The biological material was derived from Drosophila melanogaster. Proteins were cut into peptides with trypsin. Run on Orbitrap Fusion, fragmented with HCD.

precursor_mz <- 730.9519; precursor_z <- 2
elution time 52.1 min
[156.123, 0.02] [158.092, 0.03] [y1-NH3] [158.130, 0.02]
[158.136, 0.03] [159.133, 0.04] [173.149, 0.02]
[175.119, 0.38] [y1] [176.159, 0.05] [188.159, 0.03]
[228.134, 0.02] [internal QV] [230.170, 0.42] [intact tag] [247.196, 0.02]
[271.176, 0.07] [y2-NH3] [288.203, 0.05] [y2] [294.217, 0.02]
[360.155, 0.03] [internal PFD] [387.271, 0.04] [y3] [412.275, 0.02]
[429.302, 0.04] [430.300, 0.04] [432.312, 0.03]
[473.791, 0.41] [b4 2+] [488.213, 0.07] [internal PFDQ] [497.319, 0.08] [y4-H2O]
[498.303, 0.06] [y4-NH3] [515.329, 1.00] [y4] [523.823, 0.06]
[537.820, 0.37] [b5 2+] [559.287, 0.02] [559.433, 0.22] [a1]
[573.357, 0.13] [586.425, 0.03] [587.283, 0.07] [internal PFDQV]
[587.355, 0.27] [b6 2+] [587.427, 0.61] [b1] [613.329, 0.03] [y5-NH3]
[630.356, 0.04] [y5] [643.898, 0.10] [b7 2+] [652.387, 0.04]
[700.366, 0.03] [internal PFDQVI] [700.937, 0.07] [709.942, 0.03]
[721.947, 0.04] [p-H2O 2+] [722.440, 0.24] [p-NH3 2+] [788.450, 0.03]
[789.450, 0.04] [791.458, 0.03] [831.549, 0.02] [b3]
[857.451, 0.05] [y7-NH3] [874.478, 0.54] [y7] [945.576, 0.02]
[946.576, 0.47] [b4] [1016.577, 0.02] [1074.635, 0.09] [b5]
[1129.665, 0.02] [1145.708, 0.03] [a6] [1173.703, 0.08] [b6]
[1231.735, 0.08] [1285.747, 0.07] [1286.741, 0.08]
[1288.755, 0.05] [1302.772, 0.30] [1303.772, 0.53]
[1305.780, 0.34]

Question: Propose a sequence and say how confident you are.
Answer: (tmt)-K(tmt)PFDQVIR
Probability: 99%

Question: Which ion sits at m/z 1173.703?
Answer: The peak at m/z 1173.703 comes from b6, that is, the first 6 residues (KPFDQV), charge 1+.

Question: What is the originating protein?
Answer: alanine transaminase (Alat, Q9VYD9), residues 138 to 145.

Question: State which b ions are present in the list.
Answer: b1, b3, b4, b5, b6 and b7.